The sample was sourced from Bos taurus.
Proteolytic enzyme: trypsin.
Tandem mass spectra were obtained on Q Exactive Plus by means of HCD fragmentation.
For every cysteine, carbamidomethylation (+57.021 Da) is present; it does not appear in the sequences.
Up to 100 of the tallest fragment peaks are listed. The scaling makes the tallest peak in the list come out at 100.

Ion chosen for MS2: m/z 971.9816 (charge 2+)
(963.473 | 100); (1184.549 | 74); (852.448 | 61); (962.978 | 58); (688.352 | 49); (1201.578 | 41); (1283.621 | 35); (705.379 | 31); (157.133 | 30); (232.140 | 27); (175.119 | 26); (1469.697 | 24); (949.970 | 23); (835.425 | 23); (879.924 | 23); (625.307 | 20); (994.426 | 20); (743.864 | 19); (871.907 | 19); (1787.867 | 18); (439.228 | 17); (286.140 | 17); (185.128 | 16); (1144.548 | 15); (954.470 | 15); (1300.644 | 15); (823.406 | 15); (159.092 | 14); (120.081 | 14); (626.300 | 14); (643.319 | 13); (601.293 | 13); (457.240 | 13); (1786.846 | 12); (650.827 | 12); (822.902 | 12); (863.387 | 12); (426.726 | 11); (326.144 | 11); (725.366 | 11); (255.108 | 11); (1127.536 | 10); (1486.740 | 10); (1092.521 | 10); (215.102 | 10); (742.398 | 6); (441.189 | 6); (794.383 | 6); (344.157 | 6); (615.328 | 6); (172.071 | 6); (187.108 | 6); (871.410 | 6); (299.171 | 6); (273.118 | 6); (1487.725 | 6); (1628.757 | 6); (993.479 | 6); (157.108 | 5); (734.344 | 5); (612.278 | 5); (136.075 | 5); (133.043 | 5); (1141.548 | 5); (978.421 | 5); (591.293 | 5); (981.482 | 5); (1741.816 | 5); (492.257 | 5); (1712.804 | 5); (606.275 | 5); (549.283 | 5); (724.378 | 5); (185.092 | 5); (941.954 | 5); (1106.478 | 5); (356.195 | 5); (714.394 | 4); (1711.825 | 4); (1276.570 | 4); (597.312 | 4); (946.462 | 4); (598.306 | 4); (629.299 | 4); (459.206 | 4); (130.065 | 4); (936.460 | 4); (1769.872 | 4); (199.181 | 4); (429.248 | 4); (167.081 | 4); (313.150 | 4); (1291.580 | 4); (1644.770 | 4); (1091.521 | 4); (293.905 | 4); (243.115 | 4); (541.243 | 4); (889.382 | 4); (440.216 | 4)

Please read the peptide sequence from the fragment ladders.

For the precursor at m/z 971.9816 in charge state 2+, the neutral mass is 1941.949 Da.

y ions: C-terminus first, starting mass water plus a proton (19.018):
y1 175.119: +156.101 = R
y2 232.140: +57.021 = G
y 705.379: +473.239 = an unassigned stretch
y 852.448: +147.069 = F
y 981.482: +129.034 = E
y 1144.548: +163.066 = Y
y 1201.578: +57.030 = G
y 1300.644: +99.066 = V
y 1486.740: +186.096 = W
MH+ - last y ion: 456.22 = an unassigned stretch

The b ladder begins at 1.007 (a proton) and is read from the N-terminus:
b2 185.128: +184.121 = a gap that fits A + L/I (order open)
b3 299.171: +114.043 = N
b4 356.195: +57.024 = G
b5 457.240: +101.045 = T
b6 643.319: +186.079 = W
b7 742.398: +99.079 = V
b 1091.521: +349.123 = a gap that fits W + Y (order open)
b 1711.825: +620.304 = an unassigned stretch
Remaining mass between the last b ion and MH+ - H2O: 213.12 = a gap that fits G + R, or N + V (order open)

Result: [184.121]NGTWVGYEF[473.239]GR, incomplete where a mass is shown.

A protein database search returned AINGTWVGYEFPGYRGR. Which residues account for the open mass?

AI accounts for the 184.121 gap (calc. 184.121).
PGYR accounts for the 473.239 gap (calc. 473.239).
The whole peptide comes to 1941.949 Da, against 1941.949 measured.

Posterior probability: 99%
Assigned peaks: immonium F 120.081; immonium Y 136.075; y1-H2O 157.108; a2 157.133; immonium W 159.092; int. NG 172.071; y1 175.119; b2 185.128; y2 232.140; int. NGT-H2O 255.108; int. NGT 273.118; b3 299.171; b4 356.195; a5 429.248; b5-H2O 439.228; b5-NH3 440.216; b5 457.240; y5-NH3 591.293; y10²⁺ 601.293; a6 615.328; b6-H2O 625.307; b6-NH3 626.300; b6 643.319; y11²⁺ 650.827; y6-NH3 688.352; y6 705.379; a7 714.394; b7-H2O 724.378; b7-NH3 725.366; b7 742.398; y12²⁺ 743.864; y13²⁺ 794.383; y14²⁺ 822.902; y14²⁺ iso1 823.406; y7-NH3 835.425; y7 852.448; y15-NH3²⁺ 871.410; y15²⁺ 879.924; y16²⁺ 936.460; p-H2O²⁺ 962.978; p-NH3²⁺ 963.473; y8 981.482; b10 1091.521; y9-NH3 1127.536; y9 1144.548; y10-NH3 1184.549; y10 1201.578; y11-NH3 1283.621; y11 1300.644; y12-NH3 1469.697; y12 1486.740; y14 1644.770; b15 1711.825; y15-NH3 1741.816